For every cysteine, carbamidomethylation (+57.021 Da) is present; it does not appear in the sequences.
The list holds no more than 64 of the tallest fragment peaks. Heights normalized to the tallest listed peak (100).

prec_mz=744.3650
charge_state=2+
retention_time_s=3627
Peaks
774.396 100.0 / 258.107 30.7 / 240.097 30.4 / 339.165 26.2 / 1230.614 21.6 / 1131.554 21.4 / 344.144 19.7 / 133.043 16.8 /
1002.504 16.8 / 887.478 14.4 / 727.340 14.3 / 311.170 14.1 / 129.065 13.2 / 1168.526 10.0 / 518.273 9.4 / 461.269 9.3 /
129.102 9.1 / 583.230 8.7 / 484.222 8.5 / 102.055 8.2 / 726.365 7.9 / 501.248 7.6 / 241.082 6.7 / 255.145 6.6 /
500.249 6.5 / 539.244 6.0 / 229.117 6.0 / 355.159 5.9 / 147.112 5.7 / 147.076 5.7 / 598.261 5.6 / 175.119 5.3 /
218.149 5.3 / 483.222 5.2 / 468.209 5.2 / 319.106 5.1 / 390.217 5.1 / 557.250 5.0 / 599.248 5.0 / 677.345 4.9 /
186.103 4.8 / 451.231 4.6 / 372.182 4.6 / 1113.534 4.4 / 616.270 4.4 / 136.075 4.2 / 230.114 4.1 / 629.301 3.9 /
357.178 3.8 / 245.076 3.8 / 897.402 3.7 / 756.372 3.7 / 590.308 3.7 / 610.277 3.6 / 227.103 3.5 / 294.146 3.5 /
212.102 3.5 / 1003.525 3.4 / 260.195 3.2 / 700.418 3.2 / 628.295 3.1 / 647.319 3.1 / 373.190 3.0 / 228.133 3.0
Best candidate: EQVEDIPSEGSVAK [confident]
Mods: none
Calculated mass: 1486.7151 Da
Backbone bonds with an ion: 10 of 13
Neutral mass: 1486.715 Da
Residues whose order the peaks leave open: E1-Q2, G10-V12
Annotated peaks: 147.112 is y1 | 218.149 is y2 | 461.269 is y5 | 590.308 is y6 | 677.345 is y7 | 774.396 is y8 | 887.478 is y9 | 1002.504 is y10 | 1131.554 is y11 | 1230.614 is y12 | 258.107 is b2 | 357.178 is b3 | 129.102 is y1-H2O | 1113.534 is y11-H2O | 240.097 is b2-H2O | 241.082 is b2-NH3 | 339.165 is b3-H2O | 468.209 is b4-H2O | 583.230 is b5-H2O | 102.055 is a1 | 230.114 is a2 | 228.133 is internal QV | 229.117 is internal VE | 245.076 is internal ED | 344.144 is internal VED | 557.250 is internal PSEGSV

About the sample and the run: Protein cleavage by trypsin. Frag. method: HCD.